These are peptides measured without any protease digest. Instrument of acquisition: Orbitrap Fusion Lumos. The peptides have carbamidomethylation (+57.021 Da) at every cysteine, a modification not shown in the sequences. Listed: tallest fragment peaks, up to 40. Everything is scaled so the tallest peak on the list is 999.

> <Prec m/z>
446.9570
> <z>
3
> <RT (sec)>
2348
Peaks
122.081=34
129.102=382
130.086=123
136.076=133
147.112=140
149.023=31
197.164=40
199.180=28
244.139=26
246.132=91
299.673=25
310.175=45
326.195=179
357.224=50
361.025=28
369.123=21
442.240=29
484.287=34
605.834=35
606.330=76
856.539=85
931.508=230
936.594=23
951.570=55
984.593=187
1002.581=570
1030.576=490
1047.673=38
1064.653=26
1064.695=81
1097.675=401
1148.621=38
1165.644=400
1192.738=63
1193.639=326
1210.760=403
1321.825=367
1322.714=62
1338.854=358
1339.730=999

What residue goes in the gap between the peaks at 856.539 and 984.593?
Here the gap is 128.054, a match for glutamine (Q) with its residue mass of 128.059.

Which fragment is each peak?
129.102 = y1-18 | 130.086 = y1-17 | 147.112 = y1 | 484.287 = y8-17^2 | 856.539 = y7 | 984.593 = y8 | 1047.673 = b9-17 | 1064.695 = b9 | 1097.675 = y9 | 1210.760 = y10 | 1338.854 = precursor

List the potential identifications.
KLLQQIRLAQK
Confidence in the match: 99%
Likely also present: RVADRLYGVYK (3+, m/z 447.25): 310.175 = y2 | 442.240 = b4 | 931.508 = b8 | 1030.576 = b9 | 1193.639 = b10